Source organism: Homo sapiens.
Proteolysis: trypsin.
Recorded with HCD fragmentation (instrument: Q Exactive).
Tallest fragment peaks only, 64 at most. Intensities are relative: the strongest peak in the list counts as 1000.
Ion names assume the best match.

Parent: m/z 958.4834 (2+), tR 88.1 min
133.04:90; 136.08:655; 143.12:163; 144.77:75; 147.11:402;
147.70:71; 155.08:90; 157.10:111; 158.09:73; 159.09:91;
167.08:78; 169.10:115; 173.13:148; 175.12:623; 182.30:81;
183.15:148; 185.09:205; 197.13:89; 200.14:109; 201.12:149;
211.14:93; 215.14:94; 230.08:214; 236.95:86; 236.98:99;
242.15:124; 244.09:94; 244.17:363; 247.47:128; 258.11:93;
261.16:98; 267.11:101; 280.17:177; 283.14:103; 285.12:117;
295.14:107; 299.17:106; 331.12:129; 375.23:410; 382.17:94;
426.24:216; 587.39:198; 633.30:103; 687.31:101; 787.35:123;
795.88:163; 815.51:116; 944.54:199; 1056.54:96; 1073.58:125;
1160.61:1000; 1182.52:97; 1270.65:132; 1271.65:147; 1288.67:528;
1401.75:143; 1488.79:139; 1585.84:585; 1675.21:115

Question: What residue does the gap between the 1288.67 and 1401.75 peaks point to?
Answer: gap=113.08; residue=leucine or isoleucine (L/I); residue mass=113.08

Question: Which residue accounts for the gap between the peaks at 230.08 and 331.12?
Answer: The spacing comes out at 101.04. That corresponds to threonine (T), residue mass 101.05.

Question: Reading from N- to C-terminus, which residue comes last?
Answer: Arginine (R)

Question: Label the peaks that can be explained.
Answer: 175.12 -> y1; 375.23 -> y3; 587.39 -> y5; 944.54 -> y8; 1073.58 -> y9; 1160.61 -> y10; 1288.67 -> y11; 1401.75 -> y12; 1488.79 -> y13; 1585.84 -> y14; 230.08 -> b3; 331.12 -> b4; 158.09 -> y1-NH3; 1271.65 -> y11-NH3; 157.10 -> PS-CO internal; 167.08 -> PS-H2O internal; 173.13 -> SL-CO internal; 185.09 -> PS internal; 201.12 -> SL internal; 242.15 -> LQ internal; 426.24 -> PSLQ internal

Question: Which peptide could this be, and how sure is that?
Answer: DGGTPSLQSEEEVLVTVR
Assignment confidence: secure

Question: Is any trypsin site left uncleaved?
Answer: There are none.

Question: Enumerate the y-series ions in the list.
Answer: y1, y3, y5, y8, y9, y10, y11, y12, y13 and y14.

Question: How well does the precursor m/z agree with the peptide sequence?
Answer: By calculation the m/z is 958.4840, which means an error of -0.6 ppm.